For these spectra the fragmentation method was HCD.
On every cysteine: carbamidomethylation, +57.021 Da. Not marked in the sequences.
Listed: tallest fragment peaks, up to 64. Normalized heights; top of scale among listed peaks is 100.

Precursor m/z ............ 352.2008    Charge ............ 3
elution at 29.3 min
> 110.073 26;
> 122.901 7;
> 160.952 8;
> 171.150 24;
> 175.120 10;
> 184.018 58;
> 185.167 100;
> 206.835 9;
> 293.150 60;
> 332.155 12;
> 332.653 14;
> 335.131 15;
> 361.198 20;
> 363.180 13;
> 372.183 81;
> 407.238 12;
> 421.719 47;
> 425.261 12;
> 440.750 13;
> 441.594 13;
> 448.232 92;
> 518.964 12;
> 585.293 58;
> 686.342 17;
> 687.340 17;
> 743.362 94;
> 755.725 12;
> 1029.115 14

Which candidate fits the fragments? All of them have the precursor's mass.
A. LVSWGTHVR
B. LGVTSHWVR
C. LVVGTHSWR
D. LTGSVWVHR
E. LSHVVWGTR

Answer: C
b and y ions matched to peaks: 2 for A, 1 for B, 9 for C, 1 for D and 1 for E.

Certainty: 99%
What each peak is: {"110.073": "imm H", "175.120": "y1", "185.167": "a2", "293.150": "y4^2", "361.198": "y2", "363.180": "y6-H2O^2", "372.183": "y6^2", "421.719": "y7^2", "448.232": "y3", "585.293": "y4", "686.342": "y5", "743.362": "y6"}